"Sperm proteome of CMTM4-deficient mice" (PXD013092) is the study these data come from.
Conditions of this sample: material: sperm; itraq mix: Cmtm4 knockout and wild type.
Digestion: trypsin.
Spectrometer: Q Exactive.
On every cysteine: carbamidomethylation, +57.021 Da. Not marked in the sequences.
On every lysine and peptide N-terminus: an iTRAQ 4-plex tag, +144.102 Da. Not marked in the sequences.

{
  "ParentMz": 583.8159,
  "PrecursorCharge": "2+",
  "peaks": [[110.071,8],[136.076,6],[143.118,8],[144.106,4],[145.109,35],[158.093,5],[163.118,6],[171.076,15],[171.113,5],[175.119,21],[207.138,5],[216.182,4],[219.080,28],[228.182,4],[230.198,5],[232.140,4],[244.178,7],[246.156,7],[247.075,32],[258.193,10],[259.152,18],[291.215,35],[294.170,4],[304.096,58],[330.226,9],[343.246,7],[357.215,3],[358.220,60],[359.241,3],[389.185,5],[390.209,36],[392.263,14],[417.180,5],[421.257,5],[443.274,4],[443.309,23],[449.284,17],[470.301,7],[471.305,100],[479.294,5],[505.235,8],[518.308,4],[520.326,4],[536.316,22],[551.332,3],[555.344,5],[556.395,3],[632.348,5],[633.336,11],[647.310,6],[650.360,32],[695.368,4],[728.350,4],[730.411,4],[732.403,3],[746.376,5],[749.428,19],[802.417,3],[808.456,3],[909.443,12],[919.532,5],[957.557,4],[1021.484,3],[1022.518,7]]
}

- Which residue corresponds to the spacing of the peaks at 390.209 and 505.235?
  A residue mass of 115.027, that of asparagine (N) with deamidation, matches the observed gap of 115.026.

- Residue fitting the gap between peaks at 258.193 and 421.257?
  Measured gap 163.064 versus residue mass 163.063: a match to tyrosine (Y).

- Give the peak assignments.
  175.119	y1+ +R
246.156	y2+ +A
390.209	y4+ +SG
505.235	y5+ +N[Deamidated]
647.310	y7+ +AA
746.376	y8+ +V
909.443	y9+ +Y
258.193	b1+ +I
421.257	b2+ +Y
520.326	b3+ +V
158.093	y1-NH3+
230.198	a1+
136.076	imm Y
145.109	whole tag

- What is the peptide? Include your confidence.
  1. IYVAAN[Deamidated]SGAR (99%)